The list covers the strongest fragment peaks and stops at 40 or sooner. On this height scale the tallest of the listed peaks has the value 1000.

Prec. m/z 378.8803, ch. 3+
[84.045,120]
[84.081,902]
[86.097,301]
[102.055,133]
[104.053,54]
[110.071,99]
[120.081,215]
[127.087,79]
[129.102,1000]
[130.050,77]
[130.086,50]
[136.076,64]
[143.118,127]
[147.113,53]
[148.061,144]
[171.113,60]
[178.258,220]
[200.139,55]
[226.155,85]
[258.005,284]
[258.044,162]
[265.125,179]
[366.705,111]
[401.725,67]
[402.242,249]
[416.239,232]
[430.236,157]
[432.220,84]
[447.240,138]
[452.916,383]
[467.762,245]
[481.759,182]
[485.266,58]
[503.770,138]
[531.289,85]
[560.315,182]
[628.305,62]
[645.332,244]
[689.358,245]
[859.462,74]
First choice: KFGLEKRQE (prob. 99%)
Chemical formula: C50H83N15O15; Matched intensity: 38%; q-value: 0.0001; Protein's organism: Bos taurus; Measured neutral mass: 1133.619 Da
Fragment assignments: [(84.05, "Imm-E-H2O"), (84.08, "Imm-K-NH3"), (86.10, "Imm-L/I"), (102.06, "Imm-E"), (120.08, "Imm-F"), (130.05, "y1-H2O"), (148.06, "y1"), (401.73, "y6^2"), (430.24, "y7^2"), (432.22, "y3"), (503.77, "y8^2"), (560.32, "y4"), (689.36, "y5"), (859.46, "y7")]

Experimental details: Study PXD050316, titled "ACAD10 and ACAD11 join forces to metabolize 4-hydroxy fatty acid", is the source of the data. The sample was taken from Homo sapiens. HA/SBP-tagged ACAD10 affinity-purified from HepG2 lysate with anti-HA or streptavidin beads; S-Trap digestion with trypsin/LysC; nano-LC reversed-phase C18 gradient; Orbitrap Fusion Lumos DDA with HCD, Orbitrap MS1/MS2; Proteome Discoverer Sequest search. Sample conditions: material: cell lysate affinity pull-down; extract: anti-HA pull-down. Tandem mass spectra were obtained on Orbitrap Fusion Lumos by means of HCD fragmentation.